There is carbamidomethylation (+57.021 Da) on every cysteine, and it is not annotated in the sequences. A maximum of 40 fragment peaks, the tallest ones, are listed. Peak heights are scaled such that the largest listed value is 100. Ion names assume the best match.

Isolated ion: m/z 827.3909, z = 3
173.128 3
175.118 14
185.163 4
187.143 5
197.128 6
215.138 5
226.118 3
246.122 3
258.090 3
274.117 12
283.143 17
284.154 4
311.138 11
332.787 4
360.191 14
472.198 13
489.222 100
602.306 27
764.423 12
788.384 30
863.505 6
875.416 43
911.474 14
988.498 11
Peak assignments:
  175.118 y1 +R
  489.222 y4 +PCG
  602.306 y5 +I
  788.384 y6 +W
  875.416 y7 +S
  988.498 y8 +I
  311.138 b2 +YF
  472.198 y4-NH3
  283.143 a2
  187.143 int TI-CO
  197.128 int PV
  215.138 int TI
  246.122 int SW-CO
  258.090 int PC
  274.117 int SW
  360.191 int PVY
Peptide: YFSPVYLFDDGSTISWIPCGR [high]
Mods: only the fixed ones; Molecular formula: C116H162N26O33S; Precursor mass error: -0.4 ppm

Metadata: Species: Glycine max. Conditions of this sample: material: leaf; setting: growth chamber, vermiculite; time: 28 days after planting. Proteins were digested with trypsin. Source instrument: Q Exactive HF.